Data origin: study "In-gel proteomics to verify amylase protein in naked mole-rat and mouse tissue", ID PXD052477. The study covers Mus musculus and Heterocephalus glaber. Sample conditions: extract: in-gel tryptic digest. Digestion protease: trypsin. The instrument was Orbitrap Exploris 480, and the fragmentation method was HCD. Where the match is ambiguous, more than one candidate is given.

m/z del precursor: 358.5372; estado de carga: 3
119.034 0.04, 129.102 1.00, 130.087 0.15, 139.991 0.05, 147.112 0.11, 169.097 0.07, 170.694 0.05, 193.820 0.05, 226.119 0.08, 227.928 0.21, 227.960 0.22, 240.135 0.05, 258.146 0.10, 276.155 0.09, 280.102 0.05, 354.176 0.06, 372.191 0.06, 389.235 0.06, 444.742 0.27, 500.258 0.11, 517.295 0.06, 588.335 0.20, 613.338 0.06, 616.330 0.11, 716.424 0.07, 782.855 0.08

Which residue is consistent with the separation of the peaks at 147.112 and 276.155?
For a gap of 129.043, the match is glutamate (E), with residue mass 129.043.

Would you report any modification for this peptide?
No modification to report.

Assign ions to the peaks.
129.102	y1-18
444.742	y8(2+)
588.335	y5
130.087	y1-17
147.112	y1
258.146	y2-18
276.155	y2
226.119	b3-17
169.097	b2-17
716.424	y6
389.235	y3
517.295	y4

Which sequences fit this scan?
  GKGDKAQIEK, confident